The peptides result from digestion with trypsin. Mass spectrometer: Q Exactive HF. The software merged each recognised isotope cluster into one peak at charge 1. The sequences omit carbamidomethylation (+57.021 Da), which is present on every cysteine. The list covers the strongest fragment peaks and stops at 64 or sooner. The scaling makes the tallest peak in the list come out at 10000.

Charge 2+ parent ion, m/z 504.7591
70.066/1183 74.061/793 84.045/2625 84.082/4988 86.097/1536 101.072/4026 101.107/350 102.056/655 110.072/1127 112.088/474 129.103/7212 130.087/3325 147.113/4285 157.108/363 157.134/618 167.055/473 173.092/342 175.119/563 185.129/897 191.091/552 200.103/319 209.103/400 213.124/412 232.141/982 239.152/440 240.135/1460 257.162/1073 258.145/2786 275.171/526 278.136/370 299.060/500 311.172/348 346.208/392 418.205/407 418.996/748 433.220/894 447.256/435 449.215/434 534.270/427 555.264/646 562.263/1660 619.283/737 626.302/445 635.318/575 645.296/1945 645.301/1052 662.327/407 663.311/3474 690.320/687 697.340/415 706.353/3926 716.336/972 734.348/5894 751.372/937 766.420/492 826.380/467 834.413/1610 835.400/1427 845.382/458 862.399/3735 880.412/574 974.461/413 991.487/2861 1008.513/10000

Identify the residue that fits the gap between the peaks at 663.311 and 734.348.
The interval measures 71.037 and matches alanine (A), residue mass 71.037.

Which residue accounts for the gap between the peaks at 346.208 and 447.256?
Difference 101.048, in line with threonine (T) (residue mass 101.048).

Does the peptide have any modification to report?
None.

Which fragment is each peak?
parent (1008.513); y1-H2O (129.103); b6 (734.348); imm K-NH3 (84.082); y1 (147.113); imm Q (101.072); a6 (706.353); b7 (862.399); b5 (663.311); y1-NH3 (130.087); y2-NH3 (258.145); imm E-H2O (84.045); b4 (562.263); a7 (834.413); y2-H2O (257.162); b5-H2O (645.301); b6-H2O (716.336); b3 (433.220); imm T (74.061); imm E (102.056); a5 (635.318); y2 (275.171); imm R-NH3 (112.088); b7-NH3 (845.382); y4 (447.256); a4 (534.270); y3 (346.208); imm K (101.107)

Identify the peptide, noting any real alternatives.
RFEETAQK (prob. 0.99)